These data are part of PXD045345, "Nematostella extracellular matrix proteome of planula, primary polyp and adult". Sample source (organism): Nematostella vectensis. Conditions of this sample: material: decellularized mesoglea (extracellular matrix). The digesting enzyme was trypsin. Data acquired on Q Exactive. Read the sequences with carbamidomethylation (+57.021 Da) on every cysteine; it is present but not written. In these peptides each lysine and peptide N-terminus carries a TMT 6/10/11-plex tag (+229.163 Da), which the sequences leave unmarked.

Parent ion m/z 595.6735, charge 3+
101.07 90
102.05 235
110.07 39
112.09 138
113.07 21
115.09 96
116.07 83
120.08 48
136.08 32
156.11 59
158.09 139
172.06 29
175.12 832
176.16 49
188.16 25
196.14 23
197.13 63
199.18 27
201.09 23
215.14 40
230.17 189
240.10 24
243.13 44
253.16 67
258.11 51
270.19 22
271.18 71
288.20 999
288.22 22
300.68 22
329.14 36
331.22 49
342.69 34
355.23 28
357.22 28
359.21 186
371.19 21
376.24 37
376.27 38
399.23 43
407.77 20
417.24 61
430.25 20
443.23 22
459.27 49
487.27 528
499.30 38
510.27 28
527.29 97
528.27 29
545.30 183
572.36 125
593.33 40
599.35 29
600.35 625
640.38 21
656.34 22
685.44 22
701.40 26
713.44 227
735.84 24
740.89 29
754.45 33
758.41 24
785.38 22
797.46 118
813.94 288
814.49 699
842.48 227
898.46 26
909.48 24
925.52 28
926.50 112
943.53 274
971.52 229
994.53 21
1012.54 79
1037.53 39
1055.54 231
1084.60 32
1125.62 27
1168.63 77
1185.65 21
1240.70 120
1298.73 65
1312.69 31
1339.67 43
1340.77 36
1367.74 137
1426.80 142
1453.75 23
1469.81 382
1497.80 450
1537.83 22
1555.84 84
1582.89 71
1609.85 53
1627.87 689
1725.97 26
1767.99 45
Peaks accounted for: 101.07 (imm(Q)), 102.05 (imm(E)), 112.09 (imm(R-17)), 158.09 (y1-17), 175.12 (y1), 215.14 (int(IE-28)), 230.17 (whole tag), 240.10 (int(QE-18)), 243.13 (int(IE)), 258.11 (int(QE)), 270.19 (y2-18), 271.18 (y2-17), 288.20 (y2), 331.22 (a1), 342.69 (y5-17^2), 355.23 (int(QLI)), 359.21 (b1), 371.19 (int(QEL)), 399.23 (y3-18), 417.24 (y3), 459.27 (a2), 487.27 (b2), 527.29 (y4-18), 528.27 (y4-17), 545.30 (y4), 572.36 (a3), 593.33 (y9^2), 600.35 (b3), 685.44 (a4), 701.40 (y5), 713.44 (b4), 740.89 (b10-17^2), 797.46 (y6-17), 814.49 (y6), 842.48 (b5), 925.52 (y7-18), 926.50 (y7-17), 943.53 (y7), 971.52 (b6), 1055.54 (y8-17), 1084.60 (b7), 1168.63 (y9-17), 1185.65 (y9), 1240.70 (b8), 1298.73 (y10), 1426.80 (y11), 1469.81 (a10), 1497.80 (b10)
Peptide: EQLIEELRQELR
Confidence: very strong, 99%
Mods: only the fixed ones; Precursor error: -0.5 ppm; Protein: Transcriptional repressor p66 coiled-coil MBD2-interaction domain-containing protein (NEMVEDRAFT_v1g247547, A7SUU6); Residues the ladder does not order: none